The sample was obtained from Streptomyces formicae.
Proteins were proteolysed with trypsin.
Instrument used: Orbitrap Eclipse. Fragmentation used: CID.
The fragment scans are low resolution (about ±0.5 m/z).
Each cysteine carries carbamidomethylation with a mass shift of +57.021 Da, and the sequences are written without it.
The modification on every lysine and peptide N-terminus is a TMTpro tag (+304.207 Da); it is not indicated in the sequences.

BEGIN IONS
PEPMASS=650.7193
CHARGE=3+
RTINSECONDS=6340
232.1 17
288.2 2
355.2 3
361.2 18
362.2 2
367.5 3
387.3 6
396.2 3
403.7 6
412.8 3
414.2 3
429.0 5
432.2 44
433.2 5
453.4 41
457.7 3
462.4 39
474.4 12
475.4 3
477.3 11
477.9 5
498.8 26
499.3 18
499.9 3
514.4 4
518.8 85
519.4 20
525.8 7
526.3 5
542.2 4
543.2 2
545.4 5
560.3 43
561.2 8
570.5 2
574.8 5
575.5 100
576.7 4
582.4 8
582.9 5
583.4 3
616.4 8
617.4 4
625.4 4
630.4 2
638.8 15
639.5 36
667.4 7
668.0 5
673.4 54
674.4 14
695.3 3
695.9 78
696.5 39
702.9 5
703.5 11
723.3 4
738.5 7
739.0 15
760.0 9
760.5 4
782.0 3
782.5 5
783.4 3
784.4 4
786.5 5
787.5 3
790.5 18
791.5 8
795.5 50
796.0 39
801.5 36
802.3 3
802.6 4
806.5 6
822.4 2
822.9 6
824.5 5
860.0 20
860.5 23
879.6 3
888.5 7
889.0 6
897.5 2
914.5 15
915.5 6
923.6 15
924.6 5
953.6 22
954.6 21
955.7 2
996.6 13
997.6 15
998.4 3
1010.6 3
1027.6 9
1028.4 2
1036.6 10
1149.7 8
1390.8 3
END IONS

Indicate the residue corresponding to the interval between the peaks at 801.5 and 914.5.
The observed gap, 113.0, agrees with the residue mass of leucine or isoleucine (L/I), 113.1.

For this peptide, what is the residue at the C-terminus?
That is arginine (R).

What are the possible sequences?
TFVATVLLQLQAEGR
Confidence: almost certain

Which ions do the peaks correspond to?
232.1 y2, 361.2 y3, 362.2 y3 M+1, 414.2 y4-H2O, 432.2 y4, 433.2 y4 M+1, 462.4 b6^2, 514.4 y9^2, 518.8 b7^2, 542.2 y5-H2O, 560.3 y5, 561.2 y5 M+1, 575.5 b8^2, 639.5 b9^2, 673.4 y6, 674.4 y6 M+1, 695.9 b10^2, 760.0 b11^2, 795.5 b12^2, 801.5 y7, 806.5 b5-H2O, 824.5 b5, 860.5 b13^2, 897.5 y8-NH3, 914.5 y8, 915.5 y8 M+1, 923.6 b6, 924.6 b6 M+1, 1027.6 y9, 1028.4 y9 M+1, 1036.6 b7, 1149.7 b8, 1390.8 b10

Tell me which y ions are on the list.
y2, y3, y4, y5, y6, y7, y8 and y9.

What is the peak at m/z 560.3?
m/z 560.3 corresponds to y5, i.e. the last 5 residues (QAEGR), charge 1+.